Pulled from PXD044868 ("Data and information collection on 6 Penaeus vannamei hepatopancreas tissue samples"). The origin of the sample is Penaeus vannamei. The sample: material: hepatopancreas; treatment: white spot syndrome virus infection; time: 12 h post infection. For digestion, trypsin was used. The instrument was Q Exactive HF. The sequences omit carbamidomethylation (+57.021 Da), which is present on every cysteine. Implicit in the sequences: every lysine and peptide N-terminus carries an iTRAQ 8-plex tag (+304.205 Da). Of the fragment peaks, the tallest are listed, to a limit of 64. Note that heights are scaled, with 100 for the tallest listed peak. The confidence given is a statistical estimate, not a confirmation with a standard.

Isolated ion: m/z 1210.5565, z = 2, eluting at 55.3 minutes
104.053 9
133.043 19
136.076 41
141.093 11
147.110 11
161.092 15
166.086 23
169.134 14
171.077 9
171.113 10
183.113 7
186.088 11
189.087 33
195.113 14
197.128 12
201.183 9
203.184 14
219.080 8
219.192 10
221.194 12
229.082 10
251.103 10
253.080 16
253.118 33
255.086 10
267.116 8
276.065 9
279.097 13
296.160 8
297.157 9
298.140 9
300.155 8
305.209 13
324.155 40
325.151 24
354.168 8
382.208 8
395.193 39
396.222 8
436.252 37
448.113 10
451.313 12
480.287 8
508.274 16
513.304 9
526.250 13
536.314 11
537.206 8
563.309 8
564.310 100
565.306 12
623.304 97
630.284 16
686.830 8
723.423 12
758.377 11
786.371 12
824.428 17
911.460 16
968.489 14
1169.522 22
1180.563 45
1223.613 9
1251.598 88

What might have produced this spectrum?
MQPYSGPDAPPEALDYMSF 0.99

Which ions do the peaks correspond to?
104.05 [immonium M] | 136.08 [immonium Y] | 166.09 [y1] | 253.12 [y2] | 298.14 [int(PEA)] | 300.16 [int(ALD)] | 324.16 [int(PPE)] | 395.19 [int(APPE)] | 436.25 [b1] | 508.27 [int(PPEAL)] | 526.25 [int(PEALD)] | 536.31 [a2] | 564.31 [b2] | 623.30 [int(PPEALD)] | 824.43 [b4] | 911.46 [b5] | 968.49 [b6] | 1169.52 [y10] | 1180.56 [b8] | 1251.60 [b9]

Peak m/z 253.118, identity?
m/z 253.118 is assigned as y2, that is, the last 2 residues (SF), charge 1+.

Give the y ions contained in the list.
y1, y2 and y10.

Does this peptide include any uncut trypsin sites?
Zero.

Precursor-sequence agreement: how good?
The calculated value is m/z 1210.5582, and the resulting error is -1.4 ppm.